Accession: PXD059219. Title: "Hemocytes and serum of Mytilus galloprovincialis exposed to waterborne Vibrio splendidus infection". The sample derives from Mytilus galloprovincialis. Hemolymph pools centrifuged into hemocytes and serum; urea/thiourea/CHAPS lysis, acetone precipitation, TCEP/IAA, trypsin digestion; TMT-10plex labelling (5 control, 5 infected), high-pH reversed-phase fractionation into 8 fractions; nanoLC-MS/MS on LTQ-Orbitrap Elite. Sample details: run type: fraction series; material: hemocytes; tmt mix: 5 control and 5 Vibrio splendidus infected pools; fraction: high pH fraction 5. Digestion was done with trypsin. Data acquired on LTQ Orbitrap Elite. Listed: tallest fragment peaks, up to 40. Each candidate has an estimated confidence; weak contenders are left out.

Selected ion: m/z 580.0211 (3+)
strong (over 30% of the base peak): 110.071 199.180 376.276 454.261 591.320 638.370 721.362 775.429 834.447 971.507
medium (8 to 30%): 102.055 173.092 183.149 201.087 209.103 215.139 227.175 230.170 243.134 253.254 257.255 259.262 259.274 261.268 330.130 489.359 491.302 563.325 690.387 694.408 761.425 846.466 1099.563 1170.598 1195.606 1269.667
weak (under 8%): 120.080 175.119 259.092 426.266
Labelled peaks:
376.276,y1 +K(+229.16)
489.359,y2 +L
694.408,b4
102.055,E immonium
110.071,H immonium
230.170,cleaved tag
Top candidate: (+229.16)-HLVDLAELELK(+229.16) (very likely, 90%)
Modified residues: a TMT 6/10/11-plex tag on the N-terminus and a TMT 6/10/11-plex tag on K11 | Elemental formula: C74[13C]8H138N16[15N]2O22 | Calculated mass: 1737.0442 Da | Mass error: -1.6 ppm | Intensity explained: 20% | Bonds covered: 3 of 10 | Precursor neutral mass: 1737.041 Da
Further peaks fit a co-eluting peptide: (+229.16)-SHHVAFSAELTHPIENIAAEEIAHFDK(+229.16)/6 at m/z 579.47, with b2 454.261, y2 491.302, b3 591.320, y3 638.370, b4 690.387, b5 761.425, y4 775.429, y5 846.466, b9 1195.606